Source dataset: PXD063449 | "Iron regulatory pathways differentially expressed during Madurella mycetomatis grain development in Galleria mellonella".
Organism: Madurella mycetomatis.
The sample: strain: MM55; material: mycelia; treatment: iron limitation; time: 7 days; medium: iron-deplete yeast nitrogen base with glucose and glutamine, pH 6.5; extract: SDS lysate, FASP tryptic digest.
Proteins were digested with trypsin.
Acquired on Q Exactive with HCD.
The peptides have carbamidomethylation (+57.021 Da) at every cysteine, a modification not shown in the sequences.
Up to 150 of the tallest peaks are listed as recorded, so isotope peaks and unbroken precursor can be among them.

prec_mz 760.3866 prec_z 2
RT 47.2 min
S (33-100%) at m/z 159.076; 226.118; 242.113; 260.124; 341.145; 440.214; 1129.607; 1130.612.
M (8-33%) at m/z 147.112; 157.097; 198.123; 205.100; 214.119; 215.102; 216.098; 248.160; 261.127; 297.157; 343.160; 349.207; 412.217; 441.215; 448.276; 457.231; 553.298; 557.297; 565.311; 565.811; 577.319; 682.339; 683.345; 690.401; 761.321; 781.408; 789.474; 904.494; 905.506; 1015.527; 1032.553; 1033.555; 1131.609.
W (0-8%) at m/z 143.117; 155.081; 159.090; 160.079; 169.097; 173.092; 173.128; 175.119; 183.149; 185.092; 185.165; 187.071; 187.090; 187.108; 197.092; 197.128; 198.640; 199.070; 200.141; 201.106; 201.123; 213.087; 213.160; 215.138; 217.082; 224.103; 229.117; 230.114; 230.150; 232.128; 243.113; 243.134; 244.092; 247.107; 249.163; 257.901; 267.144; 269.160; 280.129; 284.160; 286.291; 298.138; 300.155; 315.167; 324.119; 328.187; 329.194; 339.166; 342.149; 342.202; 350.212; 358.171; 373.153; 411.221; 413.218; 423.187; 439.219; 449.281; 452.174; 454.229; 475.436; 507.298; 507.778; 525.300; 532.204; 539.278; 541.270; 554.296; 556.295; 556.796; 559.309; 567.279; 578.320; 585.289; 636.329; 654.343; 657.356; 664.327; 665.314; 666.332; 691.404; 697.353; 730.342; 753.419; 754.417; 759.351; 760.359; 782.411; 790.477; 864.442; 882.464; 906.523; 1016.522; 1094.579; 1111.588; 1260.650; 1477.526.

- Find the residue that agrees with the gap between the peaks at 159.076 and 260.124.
  Delta = 101.048; match: threonine (T) (residue mass 101.048).

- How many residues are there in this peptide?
  Residue count: 14.

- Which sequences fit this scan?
  SATMPQDVLEVTTK
Probability correct: 99%
Could also be: none

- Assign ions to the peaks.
  147.112  y1
248.160  y2
349.207  y3
448.276  y4
577.319  y5
690.401  y6
789.474  y7
904.494  y8
1032.553  y9
1129.607  y10
565.311  y10++
1260.650  y11
159.076  b2
260.124  b3
230.150  y2-H2O
559.309  y5-H2O
1015.527  y9-NH3
507.778  y9-H2O++
1111.588  y10-H2O
242.113  b3-H2O
373.153  b4-H2O
232.128  a3
155.081  internal AT-H2O
173.092  internal AT
173.128  internal VT-CO
185.165  internal VL-CO
187.108  internal DV-CO
198.123  internal PQ-CO
201.123  internal VT
213.160  internal VL
215.102  internal DV
215.138  internal LE-CO
216.098  internal QD-CO
226.118  internal PQ
229.117  internal EV
243.134  internal LE
244.092  internal QD
328.187  internal DVL
341.145  internal PQD
342.202  internal VLE
343.160  internal QDV
440.214  internal PQDV
457.231  internal DVLE
553.298  internal PQDVL
682.339  internal PQDVLE
160.079  b2 13C
249.163  y2 13C
261.127  b3 13C
342.149  internal PQD 13C
350.212  y3 13C
441.215  internal PQDV 13C
449.281  y4 13C
554.296  internal PQDVL 13C
565.811  y10++ 13C
578.320  y5 13C
683.345  internal PQDVLE 13C
691.404  y6 13C
790.477  y7 13C
1016.522  y9-NH3 13C
1033.555  y9 13C
1130.612  y10 13C
1131.609  y10 13C2

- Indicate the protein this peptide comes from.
  ATP-dependent RNA helicase eIF4A (MMYC01_208751, A0A175VR56), residues 204 to 217.